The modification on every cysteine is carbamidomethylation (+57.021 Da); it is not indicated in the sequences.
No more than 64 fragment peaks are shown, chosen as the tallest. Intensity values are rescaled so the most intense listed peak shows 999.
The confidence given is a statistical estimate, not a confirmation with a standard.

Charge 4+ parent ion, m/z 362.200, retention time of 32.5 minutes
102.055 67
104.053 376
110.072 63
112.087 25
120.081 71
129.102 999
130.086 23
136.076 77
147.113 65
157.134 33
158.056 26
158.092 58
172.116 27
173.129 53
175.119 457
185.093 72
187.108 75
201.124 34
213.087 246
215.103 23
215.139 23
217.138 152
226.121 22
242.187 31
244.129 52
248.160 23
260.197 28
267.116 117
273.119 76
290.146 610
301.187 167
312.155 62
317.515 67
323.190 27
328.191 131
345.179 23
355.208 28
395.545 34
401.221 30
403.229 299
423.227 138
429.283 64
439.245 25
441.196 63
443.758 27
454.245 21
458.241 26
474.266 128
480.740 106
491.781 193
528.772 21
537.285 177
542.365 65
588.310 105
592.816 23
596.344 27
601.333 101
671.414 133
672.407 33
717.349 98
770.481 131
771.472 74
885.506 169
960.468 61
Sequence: MLKLDKENALDR (weak, 50%); MLKLDKENAIDR (weak, 50%)
Neutral mass: 1444.771 Da
Matched peaks (first sequence): 102.06 imm E; 104.05 imm M; 112.09 imm R-17; 158.09 y1-17; 175.12 y1; 217.14 a2; 242.19 internal LK; 244.13 internal DK; 273.12 y2-17; 290.15 y2; 401.22 y10(3+); 403.23 y3; 423.23 y7(2+); 474.27 y4; 480.74 y8(2+); 528.77 y9-17(2+); 537.29 y9(2+); 588.31 y5; 592.82 y10-17(2+); 601.33 b5; 717.35 y6; 960.47 y8

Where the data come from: This one is from Homo sapiens. Conditions of this sample: material: saphenous vein tissue; clinical group: varicose vein; extract: 4 M guanidine hydrochloride extract. Fragmentation was done with HCD.